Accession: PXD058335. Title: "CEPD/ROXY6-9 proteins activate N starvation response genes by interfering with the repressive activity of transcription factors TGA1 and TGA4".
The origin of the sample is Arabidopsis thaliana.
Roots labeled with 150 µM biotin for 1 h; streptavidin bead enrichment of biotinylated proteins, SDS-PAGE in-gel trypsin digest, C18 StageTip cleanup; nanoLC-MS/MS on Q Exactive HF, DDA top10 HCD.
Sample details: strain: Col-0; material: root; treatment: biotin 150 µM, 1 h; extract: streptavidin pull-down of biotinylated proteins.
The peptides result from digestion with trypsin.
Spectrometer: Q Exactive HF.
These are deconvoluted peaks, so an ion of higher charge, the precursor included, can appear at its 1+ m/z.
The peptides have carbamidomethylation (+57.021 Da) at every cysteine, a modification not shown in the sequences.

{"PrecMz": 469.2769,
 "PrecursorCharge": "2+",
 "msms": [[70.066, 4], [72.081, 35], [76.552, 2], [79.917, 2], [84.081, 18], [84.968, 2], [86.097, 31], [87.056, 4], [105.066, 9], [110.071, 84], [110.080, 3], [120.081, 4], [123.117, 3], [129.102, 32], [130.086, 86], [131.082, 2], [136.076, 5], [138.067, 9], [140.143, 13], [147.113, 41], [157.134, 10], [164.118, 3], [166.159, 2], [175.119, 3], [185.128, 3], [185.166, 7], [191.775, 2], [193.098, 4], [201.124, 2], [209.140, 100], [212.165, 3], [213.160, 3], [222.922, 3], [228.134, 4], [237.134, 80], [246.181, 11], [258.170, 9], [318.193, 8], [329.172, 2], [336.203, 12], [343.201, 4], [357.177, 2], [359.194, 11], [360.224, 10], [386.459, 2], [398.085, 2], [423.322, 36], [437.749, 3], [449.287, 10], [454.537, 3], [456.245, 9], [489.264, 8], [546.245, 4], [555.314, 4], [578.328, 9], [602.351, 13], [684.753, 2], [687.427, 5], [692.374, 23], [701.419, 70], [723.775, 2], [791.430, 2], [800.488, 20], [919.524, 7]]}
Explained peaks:
a(2): 209.140
y(1)-NH3: 130.086
immonium H: 110.071
b(2): 237.134
y(6): 701.419
y(1): 147.113
immonium V: 72.081
y(1)-H2O: 129.102
immonium L/I: 86.097
b(6): 692.374
y(7): 800.488
immonium K-NH3: 84.081
y(5): 602.351
b(3): 336.203
y(2): 246.181
y(3): 360.224
b(4): 449.287
b(5): 578.328
int. VLEN: 456.245
b(3)-H2O: 318.193
y(4): 489.264
int. VL-CO: 185.166
immonium N: 87.056
y(3)-NH3: 343.201
int. VL: 213.160
int. LEN: 357.177
Sequence: HVVLENVK, 99%
Formula: C42H72N12O12; Monoisotopic mass: 936.5393 Da; Matched intensity: 79%; Bond coverage: 7 of 7; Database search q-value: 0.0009; Organism: Arabidopsis thaliana; Neutral mass: 936.539 Da; Order taken from the database: none